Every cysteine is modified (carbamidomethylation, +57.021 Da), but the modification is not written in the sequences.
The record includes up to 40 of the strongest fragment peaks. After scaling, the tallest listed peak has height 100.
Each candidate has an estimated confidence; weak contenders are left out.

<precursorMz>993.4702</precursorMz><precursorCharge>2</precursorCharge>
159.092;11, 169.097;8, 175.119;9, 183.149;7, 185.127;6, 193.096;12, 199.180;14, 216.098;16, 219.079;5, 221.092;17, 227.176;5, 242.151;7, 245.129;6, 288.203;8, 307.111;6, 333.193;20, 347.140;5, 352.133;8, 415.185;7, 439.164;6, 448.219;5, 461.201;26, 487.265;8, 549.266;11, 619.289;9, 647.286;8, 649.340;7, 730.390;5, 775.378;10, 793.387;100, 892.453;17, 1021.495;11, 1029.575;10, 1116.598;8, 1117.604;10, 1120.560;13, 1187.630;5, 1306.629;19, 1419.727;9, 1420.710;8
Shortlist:
1. GYMSQLGEVEVPFTDWK (prob. 99%)
Monoisotopic mass: 1984.9241 Da
Precursor error: +0.9 ppm
Share of listed intensity explained: 73%
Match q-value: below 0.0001
Organism: Cupriavidus metallidurans
Fragment matches: 159.092 (imm. W), 193.096 (a2), 216.098 (int. SQ), 219.079 (int. MS), 221.092 (b2), 242.151 (int. QL), 245.129 (int. PF), 333.193 (y2), 347.140 (int. MSQ), 352.133 (b3), 415.185 (int. GEVE), 439.164 (b4), 448.219 (y3), 461.201 (int. PFTD), 549.266 (y4), 647.286 (int. PFTDW), 775.378 (y6-H2O), 793.387 (y6), 892.453 (y7), 1021.495 (y8), 1120.560 (y9), 1306.629 (y11), 1419.727 (y12)

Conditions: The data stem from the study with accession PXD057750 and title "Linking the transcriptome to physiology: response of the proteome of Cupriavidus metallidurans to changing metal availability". Organism of origin: Cupriavidus metallidurans CH34. Sample conditions: medium: Tris-buffered mineral salt medium with sodium gluconate. Protein cleavage by trypsin. MS2 spectra: HCD, acquired on Orbitrap Exploris 480.